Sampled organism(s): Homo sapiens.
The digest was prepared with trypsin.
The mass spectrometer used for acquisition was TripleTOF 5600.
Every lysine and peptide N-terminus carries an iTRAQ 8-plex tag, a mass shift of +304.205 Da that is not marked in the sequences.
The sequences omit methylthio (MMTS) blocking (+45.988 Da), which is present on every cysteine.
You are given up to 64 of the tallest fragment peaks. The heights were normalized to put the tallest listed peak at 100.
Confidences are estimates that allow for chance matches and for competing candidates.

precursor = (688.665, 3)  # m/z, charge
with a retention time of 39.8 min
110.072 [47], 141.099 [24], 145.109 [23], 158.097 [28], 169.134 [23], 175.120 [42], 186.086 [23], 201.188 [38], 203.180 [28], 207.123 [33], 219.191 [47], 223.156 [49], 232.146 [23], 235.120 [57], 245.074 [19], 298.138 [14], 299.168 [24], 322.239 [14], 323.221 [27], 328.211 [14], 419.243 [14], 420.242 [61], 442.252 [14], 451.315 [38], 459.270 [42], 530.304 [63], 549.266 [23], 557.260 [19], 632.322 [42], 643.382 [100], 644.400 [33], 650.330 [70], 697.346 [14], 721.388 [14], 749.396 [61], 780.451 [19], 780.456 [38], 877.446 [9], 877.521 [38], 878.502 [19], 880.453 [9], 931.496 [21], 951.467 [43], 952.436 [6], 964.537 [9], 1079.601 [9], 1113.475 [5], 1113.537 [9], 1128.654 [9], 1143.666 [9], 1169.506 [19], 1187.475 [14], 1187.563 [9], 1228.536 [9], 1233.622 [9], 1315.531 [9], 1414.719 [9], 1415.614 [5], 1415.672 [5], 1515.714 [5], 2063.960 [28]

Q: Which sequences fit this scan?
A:
  DETVSDCSPHIANIGR | 0.99

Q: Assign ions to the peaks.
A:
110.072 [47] imm(H), 141.099 [24] ?, 145.109 [23] ?, 158.097 [28] ?, 169.134 [23] ?, 175.120 [42] y1, 186.086 [23] ?, 201.188 [38] ?, 203.180 [28] ?, 207.123 [33] internal PH-CO, 219.191 [47] ?, 223.156 [49] ?, 232.146 [23] ?, 235.120 [57] internal PH, 245.074 [19] ?, 298.138 [14] ?, 299.168 [24] ?, 322.239 [14] ?, 323.221 [27] ?, 328.211 [14] ?, 419.243 [14] internal PHIA, 420.242 [61] b1, 442.252 [14] ?, 451.315 [38] ?, 459.270 [42] y4, 530.304 [63] y5, 549.266 [23] ?, 557.260 [19] y10²⁺, 632.322 [42] b3-H2O, 643.382 [100] y6, 644.400 [33] ?, 650.330 [70] b3, 697.346 [14] ?, 721.388 [14] ?, 749.396 [61] b4, 780.451 [19] y7, 780.456 [38] ?, 877.446 [9] ?, 877.521 [38] ?, 878.502 [19] ?, 880.453 [9] ?, 931.496 [21] ?, 951.467 [43] b6, 952.436 [6] ?, 964.537 [9] y9, 1079.601 [9] ?, 1113.475 [5] ?, 1113.537 [9] y10, 1128.654 [9] ?, 1143.666 [9] ?, 1169.506 [19] ?, 1187.475 [14] b8, 1187.563 [9] ?, 1228.536 [9] y11, 1233.622 [9] ?, 1315.531 [9] ?, 1414.719 [9] ?, 1415.614 [5] ?, 1415.672 [5] ?, 1515.714 [5] y14, 2063.960 [28] ?

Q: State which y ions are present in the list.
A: y1, y4, y5, y6, y7, y9, y10, y11 and y14.